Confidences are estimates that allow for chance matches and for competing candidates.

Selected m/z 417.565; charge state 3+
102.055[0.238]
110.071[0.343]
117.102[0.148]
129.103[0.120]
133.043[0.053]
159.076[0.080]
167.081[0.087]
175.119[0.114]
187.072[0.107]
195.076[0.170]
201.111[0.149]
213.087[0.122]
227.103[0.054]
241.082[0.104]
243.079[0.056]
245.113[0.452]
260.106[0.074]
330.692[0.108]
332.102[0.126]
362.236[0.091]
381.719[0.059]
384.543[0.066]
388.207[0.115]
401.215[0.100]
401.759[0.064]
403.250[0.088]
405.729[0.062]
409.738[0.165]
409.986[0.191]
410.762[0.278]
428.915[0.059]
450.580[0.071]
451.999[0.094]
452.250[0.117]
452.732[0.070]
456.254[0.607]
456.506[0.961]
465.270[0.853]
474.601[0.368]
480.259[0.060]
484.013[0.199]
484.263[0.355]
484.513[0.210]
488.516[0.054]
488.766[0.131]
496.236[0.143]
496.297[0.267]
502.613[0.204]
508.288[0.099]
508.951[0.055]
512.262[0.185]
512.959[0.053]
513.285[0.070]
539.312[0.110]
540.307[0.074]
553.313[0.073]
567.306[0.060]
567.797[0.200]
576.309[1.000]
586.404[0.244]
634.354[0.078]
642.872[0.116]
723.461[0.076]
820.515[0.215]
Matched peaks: 586.404: y5, 723.461: y6, 362.236: y6++, 820.515: y7, 410.762: y7++, 496.297: y9++, 576.309: y10++, 384.543: y10+++, 260.106: b2, 129.103: y1-H2O, 567.797: y10-NH3++, 332.102: int(C(cam)GN), 110.071: imm H, 133.043: imm C(cam)
Putative peptide: VC(cam)GNPHGLIRK (almost certain, 99%)
Calculated mass: 1249.6714 Da | Bonds covered: 5 of 10 | Neutral mass: 1249.673 Da

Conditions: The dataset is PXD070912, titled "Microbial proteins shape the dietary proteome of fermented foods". Experimental condition: material: tempeh; extract: SDS lysate, S-Trap tryptic peptides. Peptides were generated by digestion with trypsin. Which instrument and fragmentation? Orbitrap Exploris 480 and HCD.